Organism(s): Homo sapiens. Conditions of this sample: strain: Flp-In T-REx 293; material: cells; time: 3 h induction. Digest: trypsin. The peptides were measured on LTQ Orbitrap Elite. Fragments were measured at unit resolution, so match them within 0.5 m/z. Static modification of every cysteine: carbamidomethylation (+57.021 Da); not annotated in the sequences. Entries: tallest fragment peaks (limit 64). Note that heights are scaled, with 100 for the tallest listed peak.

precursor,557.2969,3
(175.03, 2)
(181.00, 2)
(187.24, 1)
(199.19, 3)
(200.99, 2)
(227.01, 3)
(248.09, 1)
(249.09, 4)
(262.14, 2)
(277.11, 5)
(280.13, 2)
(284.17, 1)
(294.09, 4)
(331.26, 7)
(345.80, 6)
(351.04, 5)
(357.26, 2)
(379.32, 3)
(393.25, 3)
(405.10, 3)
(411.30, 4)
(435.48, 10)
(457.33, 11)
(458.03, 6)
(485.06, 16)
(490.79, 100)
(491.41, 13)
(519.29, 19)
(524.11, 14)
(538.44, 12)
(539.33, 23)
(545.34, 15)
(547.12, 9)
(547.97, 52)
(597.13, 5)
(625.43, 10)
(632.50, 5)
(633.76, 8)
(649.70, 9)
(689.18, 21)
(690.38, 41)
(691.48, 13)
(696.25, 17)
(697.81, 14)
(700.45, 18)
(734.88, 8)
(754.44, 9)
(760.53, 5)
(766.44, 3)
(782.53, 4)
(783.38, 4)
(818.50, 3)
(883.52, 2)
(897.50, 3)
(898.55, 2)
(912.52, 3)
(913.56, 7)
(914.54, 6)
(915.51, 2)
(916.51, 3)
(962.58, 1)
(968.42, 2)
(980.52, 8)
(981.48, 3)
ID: K(+4.03)VEEAEPEEFVVEK(+4.03)
Match probability: 99%
Calculated mass: 1668.8698 Da
Mass error: -0.6 ppm
Protein: Chromobox protein homolog 3 (CBX3, Q13185)
Position in protein: 21-34
Organism: Homo sapiens
Neutral mass: 1668.869 Da
Stretches of unproven order: K1-E6, F10-V11, E13-K14
What each peak is: y2-H2O = 262.14 | b6^2 = 345.80 | y3 = 379.32 | y8^2 = 490.79 | y5 = 625.43 | b6 = 690.38 | b6 isotope = 691.48 | b12^2 = 696.25 | y6 = 754.44 | y7 = 883.52 | b8 = 916.51 | y8 = 980.52 | y8 isotope = 981.48